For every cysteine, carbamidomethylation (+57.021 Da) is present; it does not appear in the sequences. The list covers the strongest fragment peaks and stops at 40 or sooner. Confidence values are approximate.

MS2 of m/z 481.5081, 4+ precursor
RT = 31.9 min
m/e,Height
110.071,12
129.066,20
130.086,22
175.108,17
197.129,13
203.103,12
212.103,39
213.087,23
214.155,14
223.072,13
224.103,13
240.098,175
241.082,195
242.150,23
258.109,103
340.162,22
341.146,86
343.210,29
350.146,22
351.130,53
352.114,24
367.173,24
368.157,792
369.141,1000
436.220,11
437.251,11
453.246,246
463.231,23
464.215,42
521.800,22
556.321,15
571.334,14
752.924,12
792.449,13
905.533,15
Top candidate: TTTDSYIVHLQAIHPAR (prob. 0.90)
Intensity explained: 5%; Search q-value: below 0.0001
Peak assignments: y3 (343.210), y9++ (521.800), a2 (175.108), y8 (905.533), y10++ (571.334), y7 (792.449), H immonium (110.071), b2 (203.103), y13++ (752.924)

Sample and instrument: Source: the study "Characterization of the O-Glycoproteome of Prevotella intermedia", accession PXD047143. The origin of the sample is Prevotella intermedia ATCC 25611 = DSM 20706. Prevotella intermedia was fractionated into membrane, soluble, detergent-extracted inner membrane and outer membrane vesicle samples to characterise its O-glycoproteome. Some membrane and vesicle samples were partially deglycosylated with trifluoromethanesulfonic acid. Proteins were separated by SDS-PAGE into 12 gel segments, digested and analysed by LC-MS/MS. Experimental condition: strain: ATCC 25611. Digested with trypsin. The instrument used was Orbitrap Fusion Lumos.